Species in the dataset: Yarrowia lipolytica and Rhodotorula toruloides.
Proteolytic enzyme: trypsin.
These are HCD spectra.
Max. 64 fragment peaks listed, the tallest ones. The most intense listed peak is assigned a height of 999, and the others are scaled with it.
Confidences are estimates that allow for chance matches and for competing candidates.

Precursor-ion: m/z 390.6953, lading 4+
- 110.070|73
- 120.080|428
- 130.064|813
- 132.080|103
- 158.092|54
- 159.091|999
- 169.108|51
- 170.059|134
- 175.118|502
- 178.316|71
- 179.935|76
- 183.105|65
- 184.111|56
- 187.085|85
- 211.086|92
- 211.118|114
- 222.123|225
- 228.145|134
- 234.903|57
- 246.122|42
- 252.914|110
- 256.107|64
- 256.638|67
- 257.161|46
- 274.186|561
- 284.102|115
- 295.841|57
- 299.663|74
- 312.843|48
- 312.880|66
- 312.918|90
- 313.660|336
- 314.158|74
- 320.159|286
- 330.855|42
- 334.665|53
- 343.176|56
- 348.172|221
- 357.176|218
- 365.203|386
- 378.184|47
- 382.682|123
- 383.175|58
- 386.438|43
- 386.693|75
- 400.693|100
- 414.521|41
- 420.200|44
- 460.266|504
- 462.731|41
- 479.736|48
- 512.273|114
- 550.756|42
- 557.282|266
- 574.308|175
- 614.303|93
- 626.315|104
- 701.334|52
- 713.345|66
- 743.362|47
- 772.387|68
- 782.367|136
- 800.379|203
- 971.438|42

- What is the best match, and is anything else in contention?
  ARHFNSSWNWVR
Certainty: high

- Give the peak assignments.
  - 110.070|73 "H immonium"
- 120.080|428 "F immonium"
- 130.064|813 "?"
- 132.080|103 "?"
- 158.092|54 "y1-17"
- 159.091|999 "W immonium"
- 169.108|51 "?"
- 170.059|134 "?"
- 175.118|502 "y1"
- 178.316|71 "?"
- 179.935|76 "?"
- 183.105|65 "b3^2"
- 184.111|56 "?"
- 187.085|85 "?"
- 211.086|92 "?"
- 211.118|114 "b2-17"
- 222.123|225 "y3-17^2"
- 228.145|134 "b2"
- 234.903|57 "?"
- 246.122|42 "?"
- 252.914|110 "?"
- 256.107|64 "?"
- 256.638|67 "b4^2"
- 257.161|46 "y2-17"
- 274.186|561 "y2"
- 284.102|115 "?"
- 295.841|57 "?"
- 299.663|74 "?"
- 312.843|48 "?"
- 312.880|66 "?"
- 312.918|90 "?"
- 313.660|336 "b5^2"
- 314.158|74 "?"
- 320.159|286 "?"
- 330.855|42 "?"
- 334.665|53 "?"
- 343.176|56 "?"
- 348.172|221 "?"
- 357.176|218 "b6^2"
- 365.203|386 "b3"
- 378.184|47 "?"
- 382.682|123 "?"
- 383.175|58 "?"
- 386.438|43 "precursor-17^4"
- 386.693|75 "?"
- 400.693|100 "b7^2"
- 414.521|41 "?"
- 420.200|44 "?"
- 460.266|504 "y3"
- 462.731|41 "?"
- 479.736|48 "?"
- 512.273|114 "b4"
- 550.756|42 "b9^2"
- 557.282|266 "y4-17"
- 574.308|175 "y4"
- 614.303|93 "?"
- 626.315|104 "b5"
- 701.334|52 "?"
- 713.345|66 "b6"
- 743.362|47 "y5-17"
- 772.387|68 "a7"
- 782.367|136 "b7-18"
- 800.379|203 "b7"
- 971.438|42 "?"

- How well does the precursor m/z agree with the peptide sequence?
  Compared with the calculated m/z (390.6958), the error amounts to -1.3 ppm.

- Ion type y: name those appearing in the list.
  y1, y2, y3 and y4.

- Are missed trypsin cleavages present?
  Cleavage did not occur after R2; the total is 1.

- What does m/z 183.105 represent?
  It is b3^2 at m/z 183.105: the first 3 residues (ARH), charge 2+.